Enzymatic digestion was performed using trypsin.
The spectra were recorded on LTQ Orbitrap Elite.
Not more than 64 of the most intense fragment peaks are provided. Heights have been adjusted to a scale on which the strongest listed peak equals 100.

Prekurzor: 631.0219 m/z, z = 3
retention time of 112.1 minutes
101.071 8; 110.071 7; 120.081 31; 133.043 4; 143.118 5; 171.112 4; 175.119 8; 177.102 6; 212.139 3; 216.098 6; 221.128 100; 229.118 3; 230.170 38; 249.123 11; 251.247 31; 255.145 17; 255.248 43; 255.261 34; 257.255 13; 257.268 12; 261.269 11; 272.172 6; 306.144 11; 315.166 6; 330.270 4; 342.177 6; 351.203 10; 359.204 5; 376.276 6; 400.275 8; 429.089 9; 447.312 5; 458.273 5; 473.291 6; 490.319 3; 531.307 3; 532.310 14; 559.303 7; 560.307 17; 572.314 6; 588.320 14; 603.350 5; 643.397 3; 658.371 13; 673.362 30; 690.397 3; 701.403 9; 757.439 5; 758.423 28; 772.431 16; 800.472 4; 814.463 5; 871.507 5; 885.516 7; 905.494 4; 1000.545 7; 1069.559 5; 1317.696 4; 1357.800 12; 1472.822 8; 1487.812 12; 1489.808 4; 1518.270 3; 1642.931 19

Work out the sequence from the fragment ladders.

In neutral form, the 3+ precursor at m/z 631.0219 has a mass of 1890.044 Da.

Beginning at water plus a proton (19.018), read the y ions from the C-terminus:
y1 175.119: +156.101 = R
y2 272.172: +97.053 = P
y3 359.204: +87.032 = S
y4 458.273: +99.069 = V
y5 572.314: +114.041 = N
y6 673.362: +101.048 = T
y7 772.431: +99.069 = V
y8 885.516: +113.085 = L/I
y9 1000.545: +115.029 = D
y10 1357.800: +357.255 = K(+229.16)
y11 1472.822: +115.022 = D
y13 1642.931: +170.109 = a gap consistent with A + V, or G + L/I
What is left from the last y ion to MH+: 248.12 = a gap consistent with F + T

For the b series, read from the N-terminus and start from a proton (1.007):
b2 249.123: +248.116 = a gap consistent with F + T
b3 306.144: +57.021 = G

The complement of y 1472.822 lies 113.09 from b 306.144: L/I

Combined: (248.116 Da)GLDK(tmt)DLVTNVSPR. These steps give only the mass of each gap. L is written for L/I.

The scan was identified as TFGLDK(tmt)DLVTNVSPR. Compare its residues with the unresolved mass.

- TF: calculated 248.116, observed 248.116
Peptide mass: 1890.041 Da (calculated).

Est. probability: 0.99
Fragment annotation: imm. F = 120.081, internal GL-CO = 143.118, internal GL = 171.112, y1 = 175.119, internal TN = 216.098, a2 = 221.128, internal LD = 229.118, cleaved tag = 230.170, b2 = 249.123, y2-NH3 = 255.145, y2 = 272.172, b3 = 306.144, internal VTN = 315.166, y3-NH3 = 342.177, y3 = 359.204, y4 = 458.273, internal DK(tmt) = 473.291, y5 = 572.314, internal DK(tmt)D = 588.320, internal GLDK(tmt) = 643.397, y6 = 673.362, internal LDK(tmt)D = 701.403, b12-NH3 2+ = 758.423, y7 = 772.431, y8 = 885.516, y9 = 1000.545, y10 = 1357.800, y11 = 1472.822, y13 = 1642.931